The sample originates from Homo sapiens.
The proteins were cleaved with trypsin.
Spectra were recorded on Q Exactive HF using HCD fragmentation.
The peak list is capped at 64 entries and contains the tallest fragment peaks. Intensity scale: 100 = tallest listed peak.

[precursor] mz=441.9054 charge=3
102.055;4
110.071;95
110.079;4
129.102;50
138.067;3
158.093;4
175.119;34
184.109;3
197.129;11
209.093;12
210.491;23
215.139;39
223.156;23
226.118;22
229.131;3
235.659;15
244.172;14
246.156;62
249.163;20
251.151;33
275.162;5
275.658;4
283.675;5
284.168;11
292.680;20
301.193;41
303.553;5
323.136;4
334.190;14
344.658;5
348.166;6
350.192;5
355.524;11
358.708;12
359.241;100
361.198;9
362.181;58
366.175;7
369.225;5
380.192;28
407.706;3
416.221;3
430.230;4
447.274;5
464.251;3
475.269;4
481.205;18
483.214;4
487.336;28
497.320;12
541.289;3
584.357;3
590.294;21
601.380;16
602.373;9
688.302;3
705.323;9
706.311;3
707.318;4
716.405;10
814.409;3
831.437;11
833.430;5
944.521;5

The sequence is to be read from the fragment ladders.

Precursor m/z 441.9054, charge 3+, neutral mass 1322.694 Da.

y series read C-terminus first; origin at water plus a proton (19.018):
y1 175.119: +156.101 = R
y2 246.156: +71.037 = A
y3 359.241: +113.085 = L/I
y4 487.336: +128.095 = K
y5 601.380: +114.044 = N
y6 716.405: +115.025 = tentatively D
y7 831.437: +115.032 = D
y8 944.521: +113.084 = L/I
What is left from the last y ion to MH+: 379.18 = unidentified residues

Result: <gap 379.18>LD<gap 115.025>NKLAR, incomplete where a mass is shown. L stands for leucine or isoleucine, which have the same mass.

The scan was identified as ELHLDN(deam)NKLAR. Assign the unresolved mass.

- ELH: calculated 379.186, observed 379.18
- N(deam): calculated 115.027, observed 115.025
Whole peptide: calculated 1322.694 Da, measured 1322.694.

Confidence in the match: 99%
Explained peaks:
| m/z | ion |
|---|---|
| 102.06 | a1 |
| 110.07 | imm H |
| 158.09 | y1-NH3 |
| 175.12 | y1 |
| 215.14 | a2 |
| 223.16 | LH-CO internal |
| 229.13 | y2-NH3 |
| 235.66 | y4-NH3++ |
| 244.17 | y4++ |
| 246.16 | y2 |
| 251.15 | LH internal |
| 292.68 | y5-NH3++ |
| 301.19 | y5++ |
| 350.19 | y6-NH3++ |
| 358.71 | y6++ |
| 359.24 | y3 |
| 361.20 | y9+++ |
| 362.18 | b3-H2O |
| 366.18 | HLD internal |
| 380.19 | b3 |
| 407.71 | y7-NH3++ |
| 416.22 | y7++ |
| 464.25 | y8-NH3++ |
| 475.27 | b4-H2O |
| 481.21 | HLDN(deam) internal |
| 487.34 | y4 |
| 541.29 | y9++ |
| 584.36 | y5-NH3 |
| 590.29 | b5-H2O |
| 601.38 | y5 |
| 705.32 | b6-H2O |
| 706.31 | b6-NH3 |
| 716.41 | y6 |
| 814.41 | y7-NH3 |
| 831.44 | y7 |
| 944.52 | y8 |